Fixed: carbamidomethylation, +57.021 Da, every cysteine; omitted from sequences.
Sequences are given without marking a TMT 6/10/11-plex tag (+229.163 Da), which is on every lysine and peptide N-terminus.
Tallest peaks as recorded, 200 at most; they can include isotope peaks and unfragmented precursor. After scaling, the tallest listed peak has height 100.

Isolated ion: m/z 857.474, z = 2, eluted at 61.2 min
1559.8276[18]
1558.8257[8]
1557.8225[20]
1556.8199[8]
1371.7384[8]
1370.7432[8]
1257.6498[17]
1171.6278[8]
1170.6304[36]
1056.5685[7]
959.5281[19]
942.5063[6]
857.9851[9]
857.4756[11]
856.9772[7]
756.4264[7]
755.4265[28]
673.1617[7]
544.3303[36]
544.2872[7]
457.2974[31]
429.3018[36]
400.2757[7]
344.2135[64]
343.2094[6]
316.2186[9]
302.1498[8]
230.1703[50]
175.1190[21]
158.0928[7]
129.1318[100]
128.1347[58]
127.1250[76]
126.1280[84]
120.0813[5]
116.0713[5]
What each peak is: 175.1190 is y1 +R, 959.5281 is y8, 1170.6304 is y10 +PN, 1257.6498 is y11 +S, 1370.7432 is y12 +I, 344.2135 is b1 +N, 457.2974 is b2 +I, 544.3303 is b3 +S, 755.4265 is b5 +PN, 1056.5685 is b8 +PGF, 158.0928 is y1-NH3, 942.5063 is y8-NH3, 316.2186 is a1, 429.3018 is a2, 857.4756 is p++, 302.1498 is PGF internal, 120.0813 is imm. F, 230.1703 is cleaved tag, 126.1280 is reporter ion, 127.1250 is reporter ion, 128.1347 is reporter ion, 129.1318 is reporter ion, 756.4264 is b5 M+1, 857.9851 is p++ M+1, 1171.6278 is y10 M+1, 1371.7384 is y12 M+1
Top candidate: NISPNPGFLEQLR (99%)
Molecular formula: C74[13C]4H125N20[15N]O22; Calculated monoisotopic mass: 1712.9413 Da; Matched intensity: 89%; Source protein: Dual specificity phosphatase 29-like (LOC141376903, A0AC58GZL6); Residues: 158-170; Taxon: Danio rerio; Stretches of unproven order: P4-N5, P6-F8, L9-L12

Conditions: This one is from Danio rerio. Experimental condition: material: testis; time: 21 days exposure. The proteins were cleaved with trypsin. For these measurements the instrument was Q Exactive.